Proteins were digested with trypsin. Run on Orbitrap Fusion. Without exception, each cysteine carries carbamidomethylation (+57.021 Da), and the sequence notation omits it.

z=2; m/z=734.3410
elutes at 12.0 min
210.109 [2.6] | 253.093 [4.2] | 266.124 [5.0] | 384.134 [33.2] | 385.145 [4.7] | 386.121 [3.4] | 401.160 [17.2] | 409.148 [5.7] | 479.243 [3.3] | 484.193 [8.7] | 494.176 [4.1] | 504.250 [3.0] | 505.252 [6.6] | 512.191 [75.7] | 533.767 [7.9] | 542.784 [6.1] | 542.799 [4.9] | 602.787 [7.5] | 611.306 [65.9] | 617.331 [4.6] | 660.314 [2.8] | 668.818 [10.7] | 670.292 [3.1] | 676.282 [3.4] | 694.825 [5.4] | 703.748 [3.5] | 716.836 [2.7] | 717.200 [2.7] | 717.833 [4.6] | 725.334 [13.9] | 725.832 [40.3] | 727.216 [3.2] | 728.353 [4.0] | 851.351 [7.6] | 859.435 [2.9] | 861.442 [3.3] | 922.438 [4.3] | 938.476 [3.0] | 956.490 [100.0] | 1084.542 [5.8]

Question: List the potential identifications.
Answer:
1. MDHQPNQLSGGQR [99%]

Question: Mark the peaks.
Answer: 504.25 [y5], 617.33 [y6], 859.44 [y8], 956.49 [y9], 1084.54 [y10], 542.78 [y10^2], 611.31 [y11^2], 668.82 [y12^2], 384.13 [b3], 512.19 [b4], 851.35 [b7], 938.48 [y9-H2O], 533.77 [y10-H2O^2], 602.79 [y11-NH3^2], 660.31 [y12-NH3^2], 494.18 [b4-H2O], 484.19 [a4], 725.33 [parent-H2O^2], 725.83 [parent-NH3^2], 253.09 [int DH], 266.12 [int HQ]

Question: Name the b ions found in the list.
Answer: b3, b4 and b7.

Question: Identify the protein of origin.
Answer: ABC transporter ATP-binding protein (EJB19_12375, A0AA94F0X9, Flavobacterium columnare), residues 139 to 151 (other genes whose proteins hold it: 5).